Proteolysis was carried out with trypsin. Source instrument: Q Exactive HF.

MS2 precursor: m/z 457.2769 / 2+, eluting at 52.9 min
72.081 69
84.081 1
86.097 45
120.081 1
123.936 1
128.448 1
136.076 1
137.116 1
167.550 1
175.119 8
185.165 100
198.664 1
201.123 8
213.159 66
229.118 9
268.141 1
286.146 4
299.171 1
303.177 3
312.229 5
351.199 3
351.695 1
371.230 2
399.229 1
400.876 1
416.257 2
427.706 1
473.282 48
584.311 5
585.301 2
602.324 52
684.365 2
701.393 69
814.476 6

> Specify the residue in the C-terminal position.
Arginine, written R.

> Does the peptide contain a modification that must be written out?
No, nothing to report.

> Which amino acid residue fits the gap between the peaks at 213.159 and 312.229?
The step is 99.070; valine (V) has residue mass 99.068 and matches it.

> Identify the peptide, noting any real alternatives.
VLVEGIQR
Conf.: 99%

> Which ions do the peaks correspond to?
175.12 y1; 303.18 y2; 416.26 y3; 473.28 y4; 602.32 y5; 701.39 y6; 351.20 y6^2; 814.48 y7; 213.16 b2; 312.23 b3; 584.31 y5-18; 585.30 y5-17; 684.37 y6-17; 185.17 a2; 201.12 int. VE-28; 229.12 int. VE; 299.17 int. GIQ; 72.08 Imm-V; 86.10 Imm-L/I

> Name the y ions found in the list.
y1, y2, y3, y4, y5, y6 and y7.

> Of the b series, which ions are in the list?
b2 and b3.

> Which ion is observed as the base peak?
The ion observed at m/z 185.165 is a2. It represents the first 2 residues (VL), charge 1+, minus CO.

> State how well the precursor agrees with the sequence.
Calculated m/z: 457.2769; error: 0.0 ppm.